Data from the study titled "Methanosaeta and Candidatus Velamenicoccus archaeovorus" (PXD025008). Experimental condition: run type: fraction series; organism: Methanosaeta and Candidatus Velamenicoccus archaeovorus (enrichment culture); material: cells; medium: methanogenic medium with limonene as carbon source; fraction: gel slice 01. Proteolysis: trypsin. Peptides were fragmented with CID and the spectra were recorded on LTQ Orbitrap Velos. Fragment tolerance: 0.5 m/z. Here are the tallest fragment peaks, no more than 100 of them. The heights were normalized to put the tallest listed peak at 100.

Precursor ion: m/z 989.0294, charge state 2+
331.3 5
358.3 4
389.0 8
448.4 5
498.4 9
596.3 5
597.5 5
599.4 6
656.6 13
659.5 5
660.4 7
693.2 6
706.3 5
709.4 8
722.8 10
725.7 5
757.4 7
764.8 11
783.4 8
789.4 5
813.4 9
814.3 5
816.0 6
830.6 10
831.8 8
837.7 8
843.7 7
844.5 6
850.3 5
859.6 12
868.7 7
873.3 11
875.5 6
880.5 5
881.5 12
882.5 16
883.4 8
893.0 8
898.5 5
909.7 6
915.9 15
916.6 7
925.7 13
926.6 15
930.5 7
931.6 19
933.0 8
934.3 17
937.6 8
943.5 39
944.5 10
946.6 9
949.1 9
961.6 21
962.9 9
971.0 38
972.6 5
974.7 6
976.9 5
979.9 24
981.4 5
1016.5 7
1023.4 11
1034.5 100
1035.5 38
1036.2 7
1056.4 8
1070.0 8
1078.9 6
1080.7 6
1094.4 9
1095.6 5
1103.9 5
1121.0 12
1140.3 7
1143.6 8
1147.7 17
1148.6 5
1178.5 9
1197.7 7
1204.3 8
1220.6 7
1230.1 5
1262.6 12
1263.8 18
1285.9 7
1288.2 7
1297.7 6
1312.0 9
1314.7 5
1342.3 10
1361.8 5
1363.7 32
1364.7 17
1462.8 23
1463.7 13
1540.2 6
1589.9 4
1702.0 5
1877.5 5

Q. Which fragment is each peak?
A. 937.6 is y_8, 1034.5 is y_9, 1147.7 is y_10, 1262.6 is y_11, 1363.7 is y_12, 1462.8 is y_13, 881.5 is y_16++, 830.6 is b_8, 943.5 is b_9, 1702.0 is b_16, 1016.5 is y_9-H2O, 596.3 is b_6-H2O, 813.4 is b_8-NH3, 979.9 is prec-H2O++, 814.3 is b_8-NH3 13C, 944.5 is b_9 13C, 1035.5 is y_9 13C, 1148.6 is y_10 13C, 1364.7 is y_12 13C, 1463.7 is y_13 13C

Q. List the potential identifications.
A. TNSLVVTDIPSQFSVIEK, 99%

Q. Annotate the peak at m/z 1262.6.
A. Ion y_11 is the peak at m/z 1262.6: the last 11 residues (DIPSQFSVIEK), charge 1+.